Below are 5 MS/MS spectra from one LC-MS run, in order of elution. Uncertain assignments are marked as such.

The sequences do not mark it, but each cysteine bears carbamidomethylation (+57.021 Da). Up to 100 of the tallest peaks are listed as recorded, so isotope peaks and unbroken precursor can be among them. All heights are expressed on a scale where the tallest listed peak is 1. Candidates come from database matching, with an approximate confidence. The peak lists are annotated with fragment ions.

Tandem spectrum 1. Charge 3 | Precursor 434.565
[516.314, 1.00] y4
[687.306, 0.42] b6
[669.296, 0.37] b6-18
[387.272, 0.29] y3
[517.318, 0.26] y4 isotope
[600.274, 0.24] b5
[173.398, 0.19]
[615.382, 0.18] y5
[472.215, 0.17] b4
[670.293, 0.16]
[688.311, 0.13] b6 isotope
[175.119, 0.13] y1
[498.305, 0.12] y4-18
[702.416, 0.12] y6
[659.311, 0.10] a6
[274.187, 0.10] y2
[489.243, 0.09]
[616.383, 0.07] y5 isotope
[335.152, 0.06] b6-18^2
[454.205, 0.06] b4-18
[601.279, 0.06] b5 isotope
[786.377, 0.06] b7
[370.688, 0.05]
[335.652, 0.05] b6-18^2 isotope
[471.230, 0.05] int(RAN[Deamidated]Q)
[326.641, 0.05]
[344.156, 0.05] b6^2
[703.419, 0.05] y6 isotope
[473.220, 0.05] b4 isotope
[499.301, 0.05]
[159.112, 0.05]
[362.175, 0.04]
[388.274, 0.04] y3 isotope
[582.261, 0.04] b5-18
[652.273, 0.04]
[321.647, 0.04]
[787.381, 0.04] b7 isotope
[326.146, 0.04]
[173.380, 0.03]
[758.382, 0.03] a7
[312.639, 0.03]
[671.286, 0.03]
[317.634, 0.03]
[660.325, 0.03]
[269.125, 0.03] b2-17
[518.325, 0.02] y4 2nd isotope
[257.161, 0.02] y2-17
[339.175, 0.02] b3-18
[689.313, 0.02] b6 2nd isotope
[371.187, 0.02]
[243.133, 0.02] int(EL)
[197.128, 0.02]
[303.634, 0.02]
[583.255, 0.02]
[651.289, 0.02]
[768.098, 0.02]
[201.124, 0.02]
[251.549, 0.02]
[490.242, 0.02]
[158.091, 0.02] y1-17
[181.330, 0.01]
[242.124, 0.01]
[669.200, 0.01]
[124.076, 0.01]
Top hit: ERAN[Deamidated]QSVELVR
Assignment confidence: likely, 70%
Runners-up: ERANQ[Deamidated]SVELVR - unlikely, 25%
Source protein: DNA-directed RNA polymerase subunit beta' (rpoC, A0A0D8FX28) | Residues: 217-227 | Precursor neutral mass: 1300.673 Da

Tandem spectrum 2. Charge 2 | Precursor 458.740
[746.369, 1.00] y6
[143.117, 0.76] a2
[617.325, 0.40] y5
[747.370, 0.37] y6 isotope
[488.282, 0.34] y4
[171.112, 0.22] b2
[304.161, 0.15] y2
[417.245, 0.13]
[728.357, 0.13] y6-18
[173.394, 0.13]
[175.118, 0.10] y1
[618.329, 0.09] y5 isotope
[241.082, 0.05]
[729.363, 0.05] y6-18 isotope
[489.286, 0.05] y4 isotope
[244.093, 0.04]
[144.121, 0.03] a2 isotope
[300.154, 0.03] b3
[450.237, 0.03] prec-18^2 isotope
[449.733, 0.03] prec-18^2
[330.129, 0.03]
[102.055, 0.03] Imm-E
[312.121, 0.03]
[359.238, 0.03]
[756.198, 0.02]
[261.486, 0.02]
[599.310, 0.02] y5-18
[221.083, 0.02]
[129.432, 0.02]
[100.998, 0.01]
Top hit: GLEELAER
Assignment confidence: confident, 98%
PTMs: none | Source protein: Transcription-repair-coupling factor (mfd, A0A0D8FXS6) | Residues: 228-235 | Precursor neutral mass: 915.465 Da | Stretches of unproven order: G1-L2, L5-A6

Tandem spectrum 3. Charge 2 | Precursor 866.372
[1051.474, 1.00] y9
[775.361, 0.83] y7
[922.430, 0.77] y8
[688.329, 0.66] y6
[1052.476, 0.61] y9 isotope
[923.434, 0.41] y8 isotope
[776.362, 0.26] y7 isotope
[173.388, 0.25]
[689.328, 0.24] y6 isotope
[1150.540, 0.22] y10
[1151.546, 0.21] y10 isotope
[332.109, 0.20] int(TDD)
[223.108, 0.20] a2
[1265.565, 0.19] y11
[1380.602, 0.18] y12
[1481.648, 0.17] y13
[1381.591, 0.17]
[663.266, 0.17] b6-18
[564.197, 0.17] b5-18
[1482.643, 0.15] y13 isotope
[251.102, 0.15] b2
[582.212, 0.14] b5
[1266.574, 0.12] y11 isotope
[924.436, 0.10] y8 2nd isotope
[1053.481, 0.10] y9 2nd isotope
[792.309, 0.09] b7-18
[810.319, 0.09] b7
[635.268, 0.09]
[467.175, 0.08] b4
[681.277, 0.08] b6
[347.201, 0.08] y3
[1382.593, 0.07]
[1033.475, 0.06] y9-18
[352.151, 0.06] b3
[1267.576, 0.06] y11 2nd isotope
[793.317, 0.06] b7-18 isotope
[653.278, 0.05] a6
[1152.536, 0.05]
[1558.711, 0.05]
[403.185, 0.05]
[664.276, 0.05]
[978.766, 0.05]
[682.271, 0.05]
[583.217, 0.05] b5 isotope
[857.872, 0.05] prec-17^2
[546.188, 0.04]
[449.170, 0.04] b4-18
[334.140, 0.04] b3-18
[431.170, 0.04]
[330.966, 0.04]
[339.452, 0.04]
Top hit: SYTDDVEFSPQ[Deamidated]DATR
Assignment confidence: probable, 95%
PTMs: deamidation on Q11 | Source protein: 2-isopropylmalate synthase (leuA1, A0A0D8FWY0) | Residues: 131-145 | Precursor neutral mass: 1730.729 Da | Stretches of unproven order: S1-Y2, P10-D12, A13-R15

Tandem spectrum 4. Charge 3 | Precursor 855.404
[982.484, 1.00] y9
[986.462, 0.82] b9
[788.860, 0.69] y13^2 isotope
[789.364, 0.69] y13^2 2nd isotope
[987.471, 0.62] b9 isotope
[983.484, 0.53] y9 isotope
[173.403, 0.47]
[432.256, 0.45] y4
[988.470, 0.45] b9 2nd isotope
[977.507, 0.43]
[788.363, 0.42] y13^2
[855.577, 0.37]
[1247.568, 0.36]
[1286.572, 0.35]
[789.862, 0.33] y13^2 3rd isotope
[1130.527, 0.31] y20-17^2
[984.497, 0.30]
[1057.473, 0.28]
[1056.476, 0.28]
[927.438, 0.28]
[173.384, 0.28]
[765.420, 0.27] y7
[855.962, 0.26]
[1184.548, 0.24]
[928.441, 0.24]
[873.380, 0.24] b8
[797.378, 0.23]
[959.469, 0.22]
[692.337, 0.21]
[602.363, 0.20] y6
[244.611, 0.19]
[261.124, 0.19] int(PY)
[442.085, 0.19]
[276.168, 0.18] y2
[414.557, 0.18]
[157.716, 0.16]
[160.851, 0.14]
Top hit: FHSVSGEELPYWM[Oxidation]GCYGIGVTR selected as M+3
Assignment confidence: likely, 80%
Runners-up: FHSVSGEELPYW[Oxidation]MGCYGIGVTR selected as M+3 - unlikely, 10%
Source protein: Proline--tRNA ligase (proS, A0A0D8FWE4) | Residues: 421-442 | Precursor neutral mass: 2563.190 Da (M+3 peak)

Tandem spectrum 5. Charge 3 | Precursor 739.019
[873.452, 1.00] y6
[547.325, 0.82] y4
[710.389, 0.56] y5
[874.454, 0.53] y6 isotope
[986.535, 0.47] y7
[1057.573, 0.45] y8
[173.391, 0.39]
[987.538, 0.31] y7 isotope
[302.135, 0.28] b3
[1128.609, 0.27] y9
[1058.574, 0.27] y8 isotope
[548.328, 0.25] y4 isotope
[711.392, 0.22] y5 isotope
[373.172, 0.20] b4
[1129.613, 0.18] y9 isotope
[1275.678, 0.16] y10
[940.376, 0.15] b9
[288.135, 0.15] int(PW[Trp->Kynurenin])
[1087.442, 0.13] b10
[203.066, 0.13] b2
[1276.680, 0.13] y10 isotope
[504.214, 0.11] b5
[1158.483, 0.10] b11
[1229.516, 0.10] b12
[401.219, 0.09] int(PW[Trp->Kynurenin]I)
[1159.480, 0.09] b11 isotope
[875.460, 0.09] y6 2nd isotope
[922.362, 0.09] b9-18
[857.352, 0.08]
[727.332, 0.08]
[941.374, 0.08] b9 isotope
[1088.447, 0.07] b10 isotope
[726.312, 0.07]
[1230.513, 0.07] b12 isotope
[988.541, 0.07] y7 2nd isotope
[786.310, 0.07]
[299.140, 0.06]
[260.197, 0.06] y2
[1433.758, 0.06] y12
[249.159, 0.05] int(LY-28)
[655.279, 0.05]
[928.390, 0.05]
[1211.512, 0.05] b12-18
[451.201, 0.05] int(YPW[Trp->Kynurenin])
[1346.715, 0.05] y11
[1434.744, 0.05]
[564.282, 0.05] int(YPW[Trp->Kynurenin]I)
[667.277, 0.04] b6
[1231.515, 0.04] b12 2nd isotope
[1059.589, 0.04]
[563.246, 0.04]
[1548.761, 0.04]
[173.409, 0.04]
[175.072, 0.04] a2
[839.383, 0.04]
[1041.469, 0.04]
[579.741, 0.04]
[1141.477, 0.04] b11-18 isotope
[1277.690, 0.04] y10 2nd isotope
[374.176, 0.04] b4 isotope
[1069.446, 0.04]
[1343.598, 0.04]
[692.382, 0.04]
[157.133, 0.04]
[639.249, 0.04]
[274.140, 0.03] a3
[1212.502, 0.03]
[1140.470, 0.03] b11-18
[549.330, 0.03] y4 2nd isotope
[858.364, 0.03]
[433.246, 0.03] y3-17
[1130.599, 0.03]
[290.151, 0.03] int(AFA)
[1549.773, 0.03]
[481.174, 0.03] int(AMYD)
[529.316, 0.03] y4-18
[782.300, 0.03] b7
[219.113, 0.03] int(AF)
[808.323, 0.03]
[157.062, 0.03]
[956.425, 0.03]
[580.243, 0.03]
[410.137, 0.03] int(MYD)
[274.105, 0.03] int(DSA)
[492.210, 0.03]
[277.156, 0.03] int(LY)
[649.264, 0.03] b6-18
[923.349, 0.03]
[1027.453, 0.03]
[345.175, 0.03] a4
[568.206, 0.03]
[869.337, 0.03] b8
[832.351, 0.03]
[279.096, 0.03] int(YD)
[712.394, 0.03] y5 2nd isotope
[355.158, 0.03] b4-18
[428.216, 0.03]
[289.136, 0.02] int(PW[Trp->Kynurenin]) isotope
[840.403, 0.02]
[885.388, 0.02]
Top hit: SDVAMYDSAFAALYYPW[Trp->Kynurenin]IK
Assignment confidence: probable, 90%
PTMs: oxidation to kynurenine on W17 | Source protein: Phage tail sheath protein (FEAC_28460, A0A0D8FR14) | Residues: 304-322 | Precursor neutral mass: 2214.035 Da | Stretches of unproven order: S1-D2, P16-W17, I18-K19

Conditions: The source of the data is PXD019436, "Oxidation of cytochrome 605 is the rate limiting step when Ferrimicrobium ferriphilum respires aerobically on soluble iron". Organism of origin: Ferrimicrobium acidiphilum DSM 19497. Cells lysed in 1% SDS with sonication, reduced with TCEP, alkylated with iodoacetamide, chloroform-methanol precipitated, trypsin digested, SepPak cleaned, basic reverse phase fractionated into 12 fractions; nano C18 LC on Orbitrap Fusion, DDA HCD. Recorded for this sample: run type: fraction series; strain: DSM 19497; material: cells; fraction: basic reverse phase fraction 03. Proteins were proteolysed with trypsin. Instrument used: Orbitrap Fusion. Fragmentation used: HCD.